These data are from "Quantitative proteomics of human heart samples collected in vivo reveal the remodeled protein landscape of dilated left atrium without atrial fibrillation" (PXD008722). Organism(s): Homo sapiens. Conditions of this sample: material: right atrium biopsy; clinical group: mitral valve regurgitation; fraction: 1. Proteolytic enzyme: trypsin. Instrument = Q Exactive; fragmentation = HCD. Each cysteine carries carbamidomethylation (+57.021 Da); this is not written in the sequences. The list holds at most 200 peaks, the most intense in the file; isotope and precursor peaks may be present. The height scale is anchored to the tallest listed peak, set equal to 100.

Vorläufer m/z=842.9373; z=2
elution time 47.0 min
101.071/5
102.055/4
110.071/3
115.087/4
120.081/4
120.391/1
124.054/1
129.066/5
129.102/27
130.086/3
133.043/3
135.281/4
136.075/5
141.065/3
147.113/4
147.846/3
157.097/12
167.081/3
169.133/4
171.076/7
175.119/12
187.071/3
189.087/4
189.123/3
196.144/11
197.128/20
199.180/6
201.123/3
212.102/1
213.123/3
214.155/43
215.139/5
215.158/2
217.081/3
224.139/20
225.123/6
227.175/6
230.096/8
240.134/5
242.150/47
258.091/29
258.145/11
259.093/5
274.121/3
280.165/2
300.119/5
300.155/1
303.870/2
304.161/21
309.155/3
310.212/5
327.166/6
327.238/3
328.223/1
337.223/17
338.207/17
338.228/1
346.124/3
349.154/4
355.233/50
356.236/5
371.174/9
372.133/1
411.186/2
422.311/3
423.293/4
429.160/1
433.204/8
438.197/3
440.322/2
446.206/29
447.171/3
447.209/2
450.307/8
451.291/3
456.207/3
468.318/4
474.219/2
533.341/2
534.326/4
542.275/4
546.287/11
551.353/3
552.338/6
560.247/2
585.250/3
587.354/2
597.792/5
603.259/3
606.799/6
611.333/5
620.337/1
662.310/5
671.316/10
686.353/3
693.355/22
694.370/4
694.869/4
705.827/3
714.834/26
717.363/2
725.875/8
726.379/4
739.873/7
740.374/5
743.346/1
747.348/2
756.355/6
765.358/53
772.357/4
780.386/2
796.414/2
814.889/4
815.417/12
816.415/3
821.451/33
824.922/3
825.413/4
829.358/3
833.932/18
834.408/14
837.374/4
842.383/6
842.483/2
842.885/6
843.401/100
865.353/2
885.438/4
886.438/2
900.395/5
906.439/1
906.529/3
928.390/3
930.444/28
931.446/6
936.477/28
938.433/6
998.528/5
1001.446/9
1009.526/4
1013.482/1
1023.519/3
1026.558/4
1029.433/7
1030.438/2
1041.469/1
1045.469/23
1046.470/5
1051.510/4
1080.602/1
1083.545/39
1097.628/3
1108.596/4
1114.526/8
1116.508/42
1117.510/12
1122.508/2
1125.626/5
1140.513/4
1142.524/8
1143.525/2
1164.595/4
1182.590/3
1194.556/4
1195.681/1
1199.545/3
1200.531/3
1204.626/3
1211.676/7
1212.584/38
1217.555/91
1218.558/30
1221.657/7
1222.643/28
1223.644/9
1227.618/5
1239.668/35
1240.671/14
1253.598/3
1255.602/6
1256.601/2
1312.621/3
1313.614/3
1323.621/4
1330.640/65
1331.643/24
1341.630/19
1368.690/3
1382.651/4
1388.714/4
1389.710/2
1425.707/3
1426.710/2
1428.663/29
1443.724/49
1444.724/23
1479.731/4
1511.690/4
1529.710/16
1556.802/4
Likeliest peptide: QLLLTADDRVNPCIG - 99%
Modifications: only the fixed ones
Share of listed intensity explained: 52%
Bond coverage: 13 of 14
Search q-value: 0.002
Neutral mass: 1683.860 Da
Stretches of unproven order: I14-G15
Identified fragments: 189.123 y2; 349.154 y3; 446.206 y4; 560.247 y5; 815.417 y7; 930.444 y8; 1045.469 y9; 1116.508 y10; 1217.555 y11; 1330.640 y12; 1443.724 y13; 1556.802 y14; 242.150 b2; 355.233 b3; 468.318 b4; 1026.558 b9; 1125.626 b10; 1239.668 b11; 620.337 b11 2+; 1199.545 y11-H2O; 1200.531 y11-NH3; 1312.621 y12-H2O; 1425.707 y13-H2O; 224.139 b2-H2O; 225.123 b2-NH3; 337.223 b3-H2O; 338.207 b3-NH3; 450.307 b4-H2O; 451.291 b4-NH3; 551.353 b5-H2O; 552.338 b5-NH3; 1009.526 b9-NH3; 1108.596 b10-NH3; 1221.657 b11-H2O; 1222.643 b11-NH3; 611.333 b11-H2O 2+; 1479.731 b13-NH3; 739.873 b13-H2O 2+; 796.414 b14-H2O 2+; 101.071 a1; 214.155 a2; 327.238 a3; 440.322 a4; 1097.628 a10; 1211.676 a11; 833.932 p-H2O 2+; 187.071 int AD; 197.128 int LT-H2O; 199.180 int LL-CO; 212.102 int NP; 215.139 int LT; 227.175 int LL; 230.096 int PC-CO; 258.091 int PC; 274.121 int CI; 310.212 int LLT-H2O; 328.223 int LLT; 371.174 int PCI; 372.133 int NPC; 133.043 imm C(cam); 215.158 a2 iso1; 259.093 int PC iso1; 338.228 b3-H2O iso1; 356.236 b3 iso1; 447.209 y4 iso1; 740.374 b13-H2O 2+ iso1; 816.415 y7 iso1; 931.446 y8 iso1; 1046.470 y9 iso1; 1117.510 y10 iso1; 1218.558 y11 iso1; 1223.644 b11-NH3 iso1; 1240.671 b11 iso1; 1313.614 y12-H2O iso1; 1331.643 y12 iso1; 1426.710 y13-H2O iso1; 1444.724 y13 iso1